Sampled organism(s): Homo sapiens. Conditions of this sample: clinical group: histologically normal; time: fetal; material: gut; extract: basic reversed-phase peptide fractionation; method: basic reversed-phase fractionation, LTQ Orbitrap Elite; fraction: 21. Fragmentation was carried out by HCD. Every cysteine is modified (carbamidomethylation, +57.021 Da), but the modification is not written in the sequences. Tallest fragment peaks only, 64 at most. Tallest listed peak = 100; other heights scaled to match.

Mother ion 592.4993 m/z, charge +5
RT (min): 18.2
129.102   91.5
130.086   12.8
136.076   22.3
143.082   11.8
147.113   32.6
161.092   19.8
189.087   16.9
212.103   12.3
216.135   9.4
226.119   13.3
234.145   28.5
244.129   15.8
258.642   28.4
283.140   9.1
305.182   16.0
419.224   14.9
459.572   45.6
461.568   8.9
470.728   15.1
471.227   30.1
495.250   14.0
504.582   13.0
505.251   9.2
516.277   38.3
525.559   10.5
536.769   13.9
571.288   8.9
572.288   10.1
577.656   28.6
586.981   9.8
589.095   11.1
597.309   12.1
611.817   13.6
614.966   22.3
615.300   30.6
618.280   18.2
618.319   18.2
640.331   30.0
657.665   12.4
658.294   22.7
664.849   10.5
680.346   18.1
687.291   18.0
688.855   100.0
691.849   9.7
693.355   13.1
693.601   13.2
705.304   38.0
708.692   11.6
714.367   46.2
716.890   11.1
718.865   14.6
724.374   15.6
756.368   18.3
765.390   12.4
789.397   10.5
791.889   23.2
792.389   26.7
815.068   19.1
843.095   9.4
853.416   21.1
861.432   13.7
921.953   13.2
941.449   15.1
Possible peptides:
1. STDKGESLGIKHEEAPGHRPTTNPNASK (prob. 99%)
Elemental formula: C123H200N40O45
Precursor mass error: +0.3 ppm
Bond coverage: 17 of 27
Source protein: Cysteine and glycine-rich protein 1 (CSRP1, P21291)
Taxon: Homo sapiens
Order not shown by the fragments: S1-T2, D3-K4, G5-S7, G9-I10, H18-N23
Peak labels:
688.855: y13²⁺
129.102: y1-H2O
714.367: y20³⁺
459.572: y13³⁺
516.277: y5
705.304: b7
147.113: y1
615.300: y17³⁺ 13C
640.331: y12²⁺
234.145: y2
258.642: y5²⁺
792.389: b15²⁺ 13C
791.889: b15²⁺
614.966: y17³⁺
853.416: y16²⁺
161.092: a2
815.068: b23³⁺
756.368: b14²⁺
618.319: b12-H2O²⁺
680.346: y13-NH3²⁺
687.291: b7-H2O
189.087: b2
305.182: y3
244.129: int. DK
724.374: y14²⁺
419.224: y4
611.817: y11²⁺
226.119: int. APG
921.953: y17²⁺
504.582: b14³⁺
130.086: y1-NH3
657.665: y18³⁺
212.103: int. NP
589.095: precursor-NH3⁵⁺
691.849: b13²⁺
216.135: y2-H2O
843.095: y24³⁺
283.140: int. PNA
461.568: b13³⁺